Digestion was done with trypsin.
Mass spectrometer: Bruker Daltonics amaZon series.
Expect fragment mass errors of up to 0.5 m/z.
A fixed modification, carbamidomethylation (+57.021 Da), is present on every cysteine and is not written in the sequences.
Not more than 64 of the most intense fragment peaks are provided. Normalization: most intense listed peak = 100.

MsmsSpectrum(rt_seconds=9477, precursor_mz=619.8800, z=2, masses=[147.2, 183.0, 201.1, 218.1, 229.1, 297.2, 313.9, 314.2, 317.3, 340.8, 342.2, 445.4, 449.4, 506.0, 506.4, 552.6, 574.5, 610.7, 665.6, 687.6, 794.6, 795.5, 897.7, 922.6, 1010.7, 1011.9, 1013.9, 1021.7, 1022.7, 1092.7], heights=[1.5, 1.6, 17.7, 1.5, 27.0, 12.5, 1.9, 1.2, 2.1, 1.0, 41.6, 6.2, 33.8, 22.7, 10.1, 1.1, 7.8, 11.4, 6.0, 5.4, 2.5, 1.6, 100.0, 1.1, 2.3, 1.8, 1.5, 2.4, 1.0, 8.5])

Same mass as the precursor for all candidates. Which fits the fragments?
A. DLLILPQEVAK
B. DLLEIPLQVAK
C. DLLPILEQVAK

Result: C, DLLPILEQVAK. Series b and y, matched ions: 14 for A, 14 for B and 18 for C.

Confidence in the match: secure, 99%
What each peak is: {"y3": 317.3, "y4": 445.4, "y5": 574.5, "y6": 687.6, "y8": 897.7, "y8++": 449.4, "y9": 1010.7, "y9++": 506.0, "b2": 229.1, "b3": 342.2, "b6": 665.6, "b7": 794.6, "b8": 922.6, "b9": 1021.7, "b10": 1092.7, "a2 or y2-NH3": 201.1, "precursor-H2O++": 610.7, "b7 M+1": 795.5, "y9 M+1": 1011.9, "b9 M+1": 1022.7}